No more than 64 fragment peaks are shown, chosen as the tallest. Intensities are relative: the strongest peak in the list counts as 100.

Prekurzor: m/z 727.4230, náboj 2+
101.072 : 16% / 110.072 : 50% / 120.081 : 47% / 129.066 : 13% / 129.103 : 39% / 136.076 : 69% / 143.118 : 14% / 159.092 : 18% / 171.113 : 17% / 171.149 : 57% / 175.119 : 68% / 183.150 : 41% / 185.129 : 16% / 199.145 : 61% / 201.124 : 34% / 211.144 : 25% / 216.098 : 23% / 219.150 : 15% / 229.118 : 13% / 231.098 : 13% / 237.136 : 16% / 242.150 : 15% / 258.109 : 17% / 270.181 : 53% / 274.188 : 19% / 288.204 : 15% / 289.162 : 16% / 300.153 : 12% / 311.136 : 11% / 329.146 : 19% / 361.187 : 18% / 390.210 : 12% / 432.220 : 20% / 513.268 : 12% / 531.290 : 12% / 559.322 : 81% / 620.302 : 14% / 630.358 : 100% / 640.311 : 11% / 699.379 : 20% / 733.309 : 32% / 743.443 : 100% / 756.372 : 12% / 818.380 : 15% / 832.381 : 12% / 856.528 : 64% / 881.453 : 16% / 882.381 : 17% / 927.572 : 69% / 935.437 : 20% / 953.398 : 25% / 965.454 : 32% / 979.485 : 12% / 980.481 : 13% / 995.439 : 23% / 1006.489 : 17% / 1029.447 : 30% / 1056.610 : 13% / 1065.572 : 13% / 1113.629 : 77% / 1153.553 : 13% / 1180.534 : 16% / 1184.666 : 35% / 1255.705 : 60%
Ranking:
* VVAAGEALLAPSVTR, probability 0.99
Molecular formula: C64H112N18O20 | Monoisotopic mass: 1452.8300 Da | Error: +1.0 ppm | Explained intensity: 53% | Bonds covered: 10 of 14 | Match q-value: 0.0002 | Source protein: Response regulator protein VraR (vraR1, A0ABY3Z999) | Location: 122-136
Peaks accounted for: y1 +R = 175.119 | y5 = 559.322 | y6 +A = 630.358 | y7 +L = 743.443 | y8 +L = 856.528 | y9 +A = 927.572 | y10 +E = 1056.610 | y11 +G = 1113.629 | y12 +A = 1184.666 | y13 +A = 1255.705 | b2 +VV = 199.145 | b3 +A = 270.181 | a2 = 171.149 | int. AG-CO = 101.072 | int. AG = 129.066 | int. VA-CO = 143.118 | int. VA = 171.113 | int. AL = 185.129 | int. VT = 201.124 | int. VAA = 242.150 | int. AGE = 258.109 | int. AAGE = 329.146

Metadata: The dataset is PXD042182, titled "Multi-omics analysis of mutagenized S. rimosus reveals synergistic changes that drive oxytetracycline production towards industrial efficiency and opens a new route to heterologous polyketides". Sample species: Streptomyces rimosus subsp. rimosus. Proteins were subjected to digestion with trypsin. Measurements were performed with Q Exactive HF as the instrument. The software merged each recognised isotope cluster into one peak at charge 1.